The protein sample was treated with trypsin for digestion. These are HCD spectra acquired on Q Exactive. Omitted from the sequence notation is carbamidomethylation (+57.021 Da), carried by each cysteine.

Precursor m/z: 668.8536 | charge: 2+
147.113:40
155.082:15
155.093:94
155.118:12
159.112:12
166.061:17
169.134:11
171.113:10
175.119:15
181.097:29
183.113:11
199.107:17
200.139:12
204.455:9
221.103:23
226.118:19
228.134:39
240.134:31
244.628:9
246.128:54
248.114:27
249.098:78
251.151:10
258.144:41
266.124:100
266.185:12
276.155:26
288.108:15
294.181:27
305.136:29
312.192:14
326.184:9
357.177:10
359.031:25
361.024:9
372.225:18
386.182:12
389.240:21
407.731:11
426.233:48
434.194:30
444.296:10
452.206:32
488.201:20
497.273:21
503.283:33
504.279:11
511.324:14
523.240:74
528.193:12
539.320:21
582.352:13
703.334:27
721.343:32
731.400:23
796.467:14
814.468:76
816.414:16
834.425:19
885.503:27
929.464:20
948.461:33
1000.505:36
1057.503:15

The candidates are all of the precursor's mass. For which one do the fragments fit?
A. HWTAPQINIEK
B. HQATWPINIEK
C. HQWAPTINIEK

C, which is HQWAPTINIEK. b and y ions matched in the spectrum: 7 for A, 8 for B and 13 for C.

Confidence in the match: almost certain, 99%
Fragment annotation: 147.113 = y1, 276.155 = y2, 389.240 = y3, 503.283 = y4, 814.468 = y7, 407.731 = y7^2+, 885.503 = y8, 266.124 = b2, 452.206 = b3, 523.240 = b4, 721.343 = b6, 834.425 = b7, 948.461 = b8, 258.144 = y2-18, 248.114 = b2-18, 249.098 = b2-17, 434.194 = b3-18, 703.334 = b6-18, 816.414 = b7-18, 171.113 = int PT-28, 181.097 = int PT-18, 199.107 = int PT, 200.139 = int IN-28, 228.134 = int IN, 294.181 = int PTI-18, 312.192 = int PTI, 357.177 = int NIE, 386.182 = int QWA, 426.233 = int PTIN, 539.320 = int PTINI